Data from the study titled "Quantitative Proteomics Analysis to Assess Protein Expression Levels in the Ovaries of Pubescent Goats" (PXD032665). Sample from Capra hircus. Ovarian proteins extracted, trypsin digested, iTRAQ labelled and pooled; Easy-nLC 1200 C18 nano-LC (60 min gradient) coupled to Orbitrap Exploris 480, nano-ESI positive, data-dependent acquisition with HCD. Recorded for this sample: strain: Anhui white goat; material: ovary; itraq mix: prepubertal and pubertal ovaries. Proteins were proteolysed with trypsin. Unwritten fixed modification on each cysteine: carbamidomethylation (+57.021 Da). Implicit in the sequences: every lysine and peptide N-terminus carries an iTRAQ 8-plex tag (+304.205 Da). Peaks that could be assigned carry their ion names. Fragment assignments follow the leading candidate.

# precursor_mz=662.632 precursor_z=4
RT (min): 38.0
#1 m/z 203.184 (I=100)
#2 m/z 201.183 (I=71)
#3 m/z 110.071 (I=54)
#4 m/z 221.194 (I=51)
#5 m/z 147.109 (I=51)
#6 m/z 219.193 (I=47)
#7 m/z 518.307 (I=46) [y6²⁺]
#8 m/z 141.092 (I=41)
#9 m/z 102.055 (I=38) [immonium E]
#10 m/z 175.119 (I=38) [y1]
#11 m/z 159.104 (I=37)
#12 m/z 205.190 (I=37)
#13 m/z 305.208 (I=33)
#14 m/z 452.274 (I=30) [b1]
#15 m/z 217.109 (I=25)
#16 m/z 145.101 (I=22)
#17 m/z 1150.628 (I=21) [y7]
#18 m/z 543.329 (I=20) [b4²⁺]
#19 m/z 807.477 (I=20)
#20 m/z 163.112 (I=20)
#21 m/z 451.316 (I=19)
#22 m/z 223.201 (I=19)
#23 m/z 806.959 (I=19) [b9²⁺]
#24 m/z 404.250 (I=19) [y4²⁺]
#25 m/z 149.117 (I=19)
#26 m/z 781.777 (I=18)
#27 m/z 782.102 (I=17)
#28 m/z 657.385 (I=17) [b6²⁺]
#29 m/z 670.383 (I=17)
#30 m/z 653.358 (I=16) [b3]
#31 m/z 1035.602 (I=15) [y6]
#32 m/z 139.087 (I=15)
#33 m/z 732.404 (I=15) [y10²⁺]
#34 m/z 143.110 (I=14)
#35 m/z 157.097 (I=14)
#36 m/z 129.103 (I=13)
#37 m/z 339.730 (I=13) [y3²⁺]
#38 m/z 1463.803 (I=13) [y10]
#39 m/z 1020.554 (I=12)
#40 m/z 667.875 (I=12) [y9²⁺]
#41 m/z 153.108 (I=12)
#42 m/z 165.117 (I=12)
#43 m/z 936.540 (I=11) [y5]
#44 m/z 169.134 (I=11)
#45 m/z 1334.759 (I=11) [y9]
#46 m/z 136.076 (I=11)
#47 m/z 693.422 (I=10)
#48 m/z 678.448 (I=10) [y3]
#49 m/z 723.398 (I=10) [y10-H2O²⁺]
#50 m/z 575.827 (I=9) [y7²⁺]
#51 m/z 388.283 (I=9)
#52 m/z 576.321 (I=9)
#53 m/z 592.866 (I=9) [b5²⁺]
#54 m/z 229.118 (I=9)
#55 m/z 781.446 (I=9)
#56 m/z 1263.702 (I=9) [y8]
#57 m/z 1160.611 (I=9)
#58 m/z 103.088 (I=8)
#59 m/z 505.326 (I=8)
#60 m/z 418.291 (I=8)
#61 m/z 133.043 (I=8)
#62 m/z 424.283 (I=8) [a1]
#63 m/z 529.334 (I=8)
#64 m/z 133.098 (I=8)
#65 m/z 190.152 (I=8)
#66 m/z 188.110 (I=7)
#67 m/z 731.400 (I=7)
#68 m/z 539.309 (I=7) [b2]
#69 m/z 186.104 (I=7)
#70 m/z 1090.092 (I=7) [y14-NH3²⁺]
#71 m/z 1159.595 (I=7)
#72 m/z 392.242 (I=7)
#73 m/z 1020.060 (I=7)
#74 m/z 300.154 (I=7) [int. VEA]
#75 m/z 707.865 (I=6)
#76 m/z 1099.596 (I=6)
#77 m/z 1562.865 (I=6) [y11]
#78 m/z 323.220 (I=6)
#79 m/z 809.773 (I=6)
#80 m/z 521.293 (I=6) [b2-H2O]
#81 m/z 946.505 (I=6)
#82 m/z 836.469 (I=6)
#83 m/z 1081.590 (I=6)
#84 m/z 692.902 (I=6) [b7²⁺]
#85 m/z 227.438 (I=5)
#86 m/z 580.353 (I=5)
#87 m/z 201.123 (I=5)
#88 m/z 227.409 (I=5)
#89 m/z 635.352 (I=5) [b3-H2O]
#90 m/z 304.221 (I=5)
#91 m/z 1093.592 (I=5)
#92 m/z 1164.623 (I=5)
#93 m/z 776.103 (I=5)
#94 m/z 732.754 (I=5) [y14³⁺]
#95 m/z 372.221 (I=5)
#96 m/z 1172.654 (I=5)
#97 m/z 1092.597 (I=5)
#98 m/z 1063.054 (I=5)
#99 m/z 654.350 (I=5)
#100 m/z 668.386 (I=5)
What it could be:
- FSNKVEAIDVEEAKR, 0.99
Molecular formula: C96[13C]21H195N30[15N]3O35
Backbone bonds with an ion: 13 of 14
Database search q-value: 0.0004
Observed mass: 2646.499 Da
Order not fixed by the main ion series: A13-K14